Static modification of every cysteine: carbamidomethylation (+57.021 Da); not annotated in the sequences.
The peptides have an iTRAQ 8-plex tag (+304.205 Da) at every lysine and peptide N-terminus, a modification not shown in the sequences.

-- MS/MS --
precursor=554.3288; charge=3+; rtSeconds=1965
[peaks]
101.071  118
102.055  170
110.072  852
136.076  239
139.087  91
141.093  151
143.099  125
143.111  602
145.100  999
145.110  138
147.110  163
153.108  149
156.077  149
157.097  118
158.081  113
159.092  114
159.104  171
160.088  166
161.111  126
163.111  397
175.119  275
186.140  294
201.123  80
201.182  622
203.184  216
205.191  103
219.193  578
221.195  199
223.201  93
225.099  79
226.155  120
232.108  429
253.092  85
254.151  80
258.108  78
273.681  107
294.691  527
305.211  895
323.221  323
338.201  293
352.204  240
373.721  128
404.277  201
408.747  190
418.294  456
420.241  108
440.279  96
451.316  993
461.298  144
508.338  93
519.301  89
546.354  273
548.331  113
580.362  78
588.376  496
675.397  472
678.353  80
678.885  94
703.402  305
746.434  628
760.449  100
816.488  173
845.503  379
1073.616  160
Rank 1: LQEAVIDHK
Posterior probability: 99%
Mods: only the fixed ones
Chemical formula: C60[13C]14H125N19[15N]2O21
Monoisotopic mass: 1659.9769 Da
Matched intensity: 45%
Cleavages seen: 8 of 8
Protein: peptidyl-tRNA hydrolase (C7M84_001663, A0A3R7P9V9)
Residues: 85-93
Taxon: Penaeus vannamei
Precursor neutral mass: 1659.965 Da
What each peak is: {"101.071": "Imm-Q", "102.055": "Imm-E", "110.072": "Imm-H", "294.691": "y(2)^2", "305.211": "intact tag", "352.204": "y(3)^2", "408.747": "y(4)^2", "418.294": "b(1)", "451.316": "y(1)", "546.354": "b(2)", "548.331": "parent-H2O^3", "588.376": "y(2)", "675.397": "b(3)", "703.402": "y(3)", "746.434": "b(4)", "816.488": "y(4)", "845.503": "b(5)", "1073.616": "b(7)"}

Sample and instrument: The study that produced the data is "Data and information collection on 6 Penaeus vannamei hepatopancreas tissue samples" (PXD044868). In terms of species, the sample is from Penaeus vannamei. Experimental condition: material: hepatopancreas; treatment: white spot syndrome virus infection; time: 12 h post infection. The peptides come from proteins digested with trypsin. The experiment used Q Exactive HF as its mass spectrometer.